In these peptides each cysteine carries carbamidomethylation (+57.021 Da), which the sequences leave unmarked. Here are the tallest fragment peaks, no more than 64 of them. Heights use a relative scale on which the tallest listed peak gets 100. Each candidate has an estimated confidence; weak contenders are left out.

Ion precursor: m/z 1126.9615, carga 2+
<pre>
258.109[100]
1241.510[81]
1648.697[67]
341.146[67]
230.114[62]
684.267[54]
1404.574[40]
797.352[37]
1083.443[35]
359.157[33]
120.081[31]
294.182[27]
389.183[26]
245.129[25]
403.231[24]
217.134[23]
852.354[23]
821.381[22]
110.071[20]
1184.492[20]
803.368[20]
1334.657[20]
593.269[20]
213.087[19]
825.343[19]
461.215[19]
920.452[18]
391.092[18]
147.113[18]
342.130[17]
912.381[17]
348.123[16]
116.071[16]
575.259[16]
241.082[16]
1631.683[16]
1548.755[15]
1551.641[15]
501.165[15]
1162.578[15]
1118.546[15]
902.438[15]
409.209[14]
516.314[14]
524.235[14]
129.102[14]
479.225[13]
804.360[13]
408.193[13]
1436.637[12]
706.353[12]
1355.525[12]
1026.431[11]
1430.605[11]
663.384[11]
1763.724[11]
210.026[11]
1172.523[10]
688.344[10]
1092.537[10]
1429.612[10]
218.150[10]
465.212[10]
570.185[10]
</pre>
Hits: {"NE[+14.0157]TMDPFYGTGNDICDDFK": 0.90}
Modifications: methylation on E2
Formula: C96H137N23O36S2
Intensity explained: 64%
Bond coverage: 16 of 18
Neutral mass: 2251.908 Da
Marked peaks: {"y1": 147.11, "y2": 294.18, "y3": 409.21, "y4": 524.24, "y5": 684.27, "y6": 797.35, "y7": 912.38, "y9": 1083.44, "y10": 1184.49, "y11": 1241.51, "y12": 1404.57, "y13": 1551.64, "y14": 1648.70, "y15": 1763.72, "b2": 258.11, "b3": 359.16, "y1-H2O": 129.10, "y14-NH3": 1631.68, "b2-NH3": 241.08, "b3-H2O": 341.15, "b3-NH3": 342.13, "a2": 230.11, "int. DP": 213.09, "int. PF-CO": 217.13, "int. PF": 245.13, "int. TMD": 348.12, "int. CDD": 391.09, "int. PFY": 408.19, "int. PFYG": 465.21, "imm(F)": 120.08}

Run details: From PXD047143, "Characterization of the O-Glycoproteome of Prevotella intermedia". The specimen is from Prevotella intermedia ATCC 25611 = DSM 20706. Experimental condition: strain: ATCC 25611. Protease for the digest: trypsin. Source instrument: Orbitrap Fusion Lumos.